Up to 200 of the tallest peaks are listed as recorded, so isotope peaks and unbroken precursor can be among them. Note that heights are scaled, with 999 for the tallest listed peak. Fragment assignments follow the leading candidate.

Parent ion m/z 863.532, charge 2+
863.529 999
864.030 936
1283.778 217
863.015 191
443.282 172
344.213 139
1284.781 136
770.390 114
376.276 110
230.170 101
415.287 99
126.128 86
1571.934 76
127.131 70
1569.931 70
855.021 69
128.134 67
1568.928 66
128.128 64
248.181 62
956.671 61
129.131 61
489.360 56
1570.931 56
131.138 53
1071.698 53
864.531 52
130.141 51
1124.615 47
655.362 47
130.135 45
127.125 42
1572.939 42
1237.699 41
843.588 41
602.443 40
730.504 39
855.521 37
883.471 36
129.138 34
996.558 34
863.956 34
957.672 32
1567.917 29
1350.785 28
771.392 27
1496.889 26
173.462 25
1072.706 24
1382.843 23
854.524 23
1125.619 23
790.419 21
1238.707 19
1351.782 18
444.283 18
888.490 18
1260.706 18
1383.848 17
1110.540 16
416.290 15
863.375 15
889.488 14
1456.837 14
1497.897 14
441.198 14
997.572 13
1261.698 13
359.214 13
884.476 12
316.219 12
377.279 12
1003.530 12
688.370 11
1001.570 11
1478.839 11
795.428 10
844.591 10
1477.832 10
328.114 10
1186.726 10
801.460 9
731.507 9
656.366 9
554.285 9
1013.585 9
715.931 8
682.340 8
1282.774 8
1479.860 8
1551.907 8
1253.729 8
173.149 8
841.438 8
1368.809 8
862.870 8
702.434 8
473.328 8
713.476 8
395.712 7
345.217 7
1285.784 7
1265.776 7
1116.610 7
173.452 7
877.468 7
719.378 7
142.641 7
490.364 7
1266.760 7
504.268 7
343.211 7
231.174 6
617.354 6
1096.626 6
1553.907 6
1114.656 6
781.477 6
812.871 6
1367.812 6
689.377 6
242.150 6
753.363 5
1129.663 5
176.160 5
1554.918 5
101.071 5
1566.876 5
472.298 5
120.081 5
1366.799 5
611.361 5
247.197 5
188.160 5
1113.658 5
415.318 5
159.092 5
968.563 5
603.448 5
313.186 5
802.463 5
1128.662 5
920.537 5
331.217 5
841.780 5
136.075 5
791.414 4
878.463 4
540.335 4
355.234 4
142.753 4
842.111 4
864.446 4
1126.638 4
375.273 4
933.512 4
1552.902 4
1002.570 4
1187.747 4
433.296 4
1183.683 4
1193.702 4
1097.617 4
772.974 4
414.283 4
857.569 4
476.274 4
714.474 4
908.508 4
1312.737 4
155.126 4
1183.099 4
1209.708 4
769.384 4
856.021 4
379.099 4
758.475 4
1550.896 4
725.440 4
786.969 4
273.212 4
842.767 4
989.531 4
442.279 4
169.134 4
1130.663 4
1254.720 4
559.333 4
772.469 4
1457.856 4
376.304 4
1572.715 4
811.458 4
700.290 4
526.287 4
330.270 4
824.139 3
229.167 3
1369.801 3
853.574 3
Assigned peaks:
376.276: y1
489.360: y2
602.443: y3
730.504: y4
843.588: y5
956.671: y6
1071.698: y7
1186.726: y8
1283.778: y9
1382.843: y10
344.213: b1
443.282: b2
540.335: b3
655.362: b4
770.390: b5
883.471: b6
996.558: b7
1124.615: b8
1237.699: b9
1350.785: b10
713.476: y4-NH3
1265.776: y9-H2O
1266.760: y9-NH3
753.363: b5-NH3
316.219: a1
415.287: a2
968.563: a7
1096.626: a8
1209.708: a9
854.524: precursor-H2O^2
855.021: precursor-NH3^2
863.529: precursor^2
242.150: internal-LQ
328.114: internal-PDD
355.234: internal-ILQ
441.198: internal-PDDI
554.285: internal-PDDIL
682.340: internal-PDDILQ
101.071: Imm-Q
230.170: intact tag
126.128: reporter
127.125: reporter
127.131: reporter
128.128: reporter
128.134: reporter
129.131: reporter
129.138: reporter
130.135: reporter
130.141: reporter
131.138: reporter
231.174: intact tag+i
345.217: b1+i
377.279: y1+i
416.290: a2+i
444.283: b2+i
490.364: y2+i
603.448: y3+i
656.366: b4+i
714.474: y4-NH3+i
731.507: y4+i
771.392: b5+i
844.591: y5+i
855.521: precursor-NH3^2+i
856.021: precursor-NH3^2+2i
864.030: precursor^2+i
864.531: precursor^2+2i
884.476: b6+i
957.672: y6+i
1072.706: y7+i
1125.619: b8+i
1238.707: b9+i
1284.781: y9+i
1285.784: y9+2i
1351.782: b10+i
1383.848: y10+i
Matches:
- (+229.16)-NVPDDILQLLK(+229.16) - almost certain
Chemical formula: C73[13C]8H138N16[15N]2O22 | Calculated monoisotopic mass: 1725.0442 Da | Explained intensity: 77% | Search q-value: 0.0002 | Order not fixed by the main ion series: none

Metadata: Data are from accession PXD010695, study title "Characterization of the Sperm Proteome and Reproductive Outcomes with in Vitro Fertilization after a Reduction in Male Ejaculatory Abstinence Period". Sample origin: Homo sapiens. Conditions of this sample: material: sperm from semen; clinical group: normal. The digest was prepared with trypsin. Peptides were fragmented with HCD and the spectra were recorded on Orbitrap Fusion.